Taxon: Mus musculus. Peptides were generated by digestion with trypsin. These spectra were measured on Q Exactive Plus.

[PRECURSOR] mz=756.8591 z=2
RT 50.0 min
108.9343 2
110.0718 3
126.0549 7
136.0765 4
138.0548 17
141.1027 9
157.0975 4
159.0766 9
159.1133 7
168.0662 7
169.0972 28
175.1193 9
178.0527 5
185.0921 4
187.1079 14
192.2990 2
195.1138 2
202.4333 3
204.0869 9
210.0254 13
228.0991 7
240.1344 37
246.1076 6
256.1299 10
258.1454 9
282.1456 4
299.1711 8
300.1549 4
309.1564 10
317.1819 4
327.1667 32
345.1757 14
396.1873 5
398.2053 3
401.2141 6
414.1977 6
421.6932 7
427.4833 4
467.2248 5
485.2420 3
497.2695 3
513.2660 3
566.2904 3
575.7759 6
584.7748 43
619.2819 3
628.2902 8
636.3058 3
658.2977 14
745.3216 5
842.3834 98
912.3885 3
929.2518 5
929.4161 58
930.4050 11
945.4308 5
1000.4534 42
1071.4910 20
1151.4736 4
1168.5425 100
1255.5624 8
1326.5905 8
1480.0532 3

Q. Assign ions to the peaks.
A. int SP-CO at 157.0975, int SA at 159.0766, a(2) at 159.1133, b(2)-H2O at 169.0972, y(1) at 175.1193, int SP at 185.0921, b(2) at 187.1079, int SAS-H2O at 228.0991, b(3)-H2O at 240.1344, int SAS at 246.1076, int ASP at 256.1299, b(3) at 258.1454, int PSP at 282.1456, a(4) at 317.1819, b(4)-H2O at 327.1667, b(4) at 345.1757, y(3) at 401.2141, y(7)^2 at 421.6932, b(6) at 513.2660, b(7)-H2O at 566.2904, y(11)-H2O^2 at 575.7759, y(11)^2 at 584.7748, y(12)-H2O^2 at 619.2819, y(12)^2 at 628.2902, y(5) at 658.2977, y(6) at 745.3216, y(7) at 842.3834, y(8)-NH3 at 912.3885, y(8) at 929.4161, y(9) at 1000.4534, y(10) at 1071.4910, y(11) at 1168.5425, y(12) at 1255.5624

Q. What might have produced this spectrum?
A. VSASPAASPSPC[+57.0215]PER (confidence 0.99)

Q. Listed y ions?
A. y1, y3, y5, y6, y7, y8, y9, y10, y11 and y12.

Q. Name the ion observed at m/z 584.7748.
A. m/z 584.7748 is y(11)^2: the last 11 residues (PAASPSPCPER), charge 2+.